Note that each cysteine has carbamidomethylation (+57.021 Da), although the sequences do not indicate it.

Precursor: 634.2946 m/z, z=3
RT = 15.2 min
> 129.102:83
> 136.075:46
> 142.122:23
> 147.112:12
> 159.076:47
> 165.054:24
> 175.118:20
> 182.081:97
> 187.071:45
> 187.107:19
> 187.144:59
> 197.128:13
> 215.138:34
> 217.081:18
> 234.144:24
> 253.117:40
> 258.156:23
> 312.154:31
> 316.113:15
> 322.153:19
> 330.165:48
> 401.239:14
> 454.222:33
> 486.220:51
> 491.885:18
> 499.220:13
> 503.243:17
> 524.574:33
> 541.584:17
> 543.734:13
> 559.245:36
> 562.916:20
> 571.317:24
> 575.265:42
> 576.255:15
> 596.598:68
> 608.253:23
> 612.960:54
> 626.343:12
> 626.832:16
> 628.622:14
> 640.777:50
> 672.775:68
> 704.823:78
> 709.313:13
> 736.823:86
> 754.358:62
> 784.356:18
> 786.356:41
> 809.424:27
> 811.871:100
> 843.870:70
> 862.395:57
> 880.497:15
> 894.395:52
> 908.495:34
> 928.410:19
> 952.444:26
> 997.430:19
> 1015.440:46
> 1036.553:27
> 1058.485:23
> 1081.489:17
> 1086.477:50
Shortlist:
* ITDVKEEDSNRYEM(ox)R: 0.99
PTMs: oxidation on M14
Error: -0.7 ppm
Intensity explained: 56%
Protein: Uncharacterized protein LOC116286621 (LOC116286621, A0A6P8GZW3)
Location: 110-124
Order not fixed by the main ion series: S9-E13
Interpreted peaks: 175.118 = y1; 322.153 = y2; 486.220 = y7++; 543.734 = y8++; 608.253 = y9++; 672.775 = y10++; 736.823 = y11++; 786.356 = y12++; 524.574 = y12+++; 843.870 = y13++; 562.916 = y13+++; 894.395 = y14++; 596.598 = y14+++; 215.138 = b2; 330.165 = b3; 258.156 = y2-CH4SO; 454.222 = y7-CH4SO++; 576.255 = y9-CH4SO++; 640.777 = y10-CH4SO++; 704.823 = y11-CH4SO++; 754.358 = y12-CH4SO++; 811.871 = y13-CH4SO++; 862.395 = y14-CH4SO++; 197.128 = b2-H2O; 312.154 = b3-H2O; 187.144 = a2; 612.960 = precursor-CH4SO+++; 628.622 = precursor-NH3+++; 136.075 = immonium Y

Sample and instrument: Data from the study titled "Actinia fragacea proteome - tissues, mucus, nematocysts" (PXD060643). The specimen is from Actinia fragacea. Proteins were cut into peptides with trypsin. The peptides were measured on Q Exactive HF.